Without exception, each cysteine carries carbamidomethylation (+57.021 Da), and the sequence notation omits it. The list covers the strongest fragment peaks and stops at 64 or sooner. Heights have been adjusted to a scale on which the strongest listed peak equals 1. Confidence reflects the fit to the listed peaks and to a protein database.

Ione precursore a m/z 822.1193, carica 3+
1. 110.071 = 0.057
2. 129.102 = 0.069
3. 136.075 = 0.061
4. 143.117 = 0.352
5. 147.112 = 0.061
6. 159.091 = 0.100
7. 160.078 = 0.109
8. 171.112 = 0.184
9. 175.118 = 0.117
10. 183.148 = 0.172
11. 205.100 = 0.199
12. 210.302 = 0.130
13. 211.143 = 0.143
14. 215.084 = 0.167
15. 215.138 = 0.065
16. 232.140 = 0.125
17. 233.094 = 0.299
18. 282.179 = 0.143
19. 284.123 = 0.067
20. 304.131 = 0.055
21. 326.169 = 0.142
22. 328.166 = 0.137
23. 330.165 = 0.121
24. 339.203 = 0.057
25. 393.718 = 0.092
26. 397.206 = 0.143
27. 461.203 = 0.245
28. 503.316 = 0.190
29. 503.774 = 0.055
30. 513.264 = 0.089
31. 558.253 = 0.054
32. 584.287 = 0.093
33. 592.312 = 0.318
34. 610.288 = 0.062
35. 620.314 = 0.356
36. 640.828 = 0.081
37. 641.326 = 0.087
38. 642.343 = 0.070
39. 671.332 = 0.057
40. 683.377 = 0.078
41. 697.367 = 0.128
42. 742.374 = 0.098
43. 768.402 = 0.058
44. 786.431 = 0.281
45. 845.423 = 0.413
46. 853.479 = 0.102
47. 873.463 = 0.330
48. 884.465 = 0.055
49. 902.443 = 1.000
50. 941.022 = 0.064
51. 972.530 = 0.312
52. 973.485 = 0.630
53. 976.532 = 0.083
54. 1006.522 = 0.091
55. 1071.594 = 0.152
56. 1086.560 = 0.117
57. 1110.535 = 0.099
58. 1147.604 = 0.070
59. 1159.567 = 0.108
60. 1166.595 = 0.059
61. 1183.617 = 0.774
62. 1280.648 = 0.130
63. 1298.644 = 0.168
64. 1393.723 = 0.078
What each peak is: y1 = 147.11, y5 = 503.32, y8 = 786.43, y8++ = 393.72, y9 = 873.46, y10 = 972.53, y11 = 1071.59, y17++ = 884.47, y18++ = 941.02, y19++ = 976.53, y23++ = 1147.60, b2 = 171.11, b6 = 513.26, b9 = 853.48, b12 = 1166.60, b13 = 1280.65, b13++ = 640.83, b14 = 1393.72, b14++ = 697.37, y1-H2O = 129.10, y4-NH3++ = 215.14, a2 = 143.12, int PAD = 284.12, b13++ isotope = 641.33
Possible sequences:
  AVGDGLAIRPTDNIVVSPADGTVVK	99%
PTMs: none; Molecular formula: C107H182N30O36; Matched intensity: 30%; Bond coverage: 13 of 24; Precursor neutral mass: 2463.336 Da; Order taken from the database: A1-V2, G3-L6, P10-D12, P18-D20, G21-V24
Another precursor seems to contribute: MTIDPLAGPQPYQGR, 2+, precursor 822.41. Ions: y1 = 175.12, y2 = 232.14, b2 = 233.09, b4 = 461.20, b5 = 558.25, y5 = 620.31, b7 = 742.37, y7 = 845.42, y8 = 902.44, y10 = 1086.56, y11 = 1183.62, y12 = 1298.64

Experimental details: Peptides were generated by digestion with trypsin. Acquisition instrument: Q Exactive HF-X.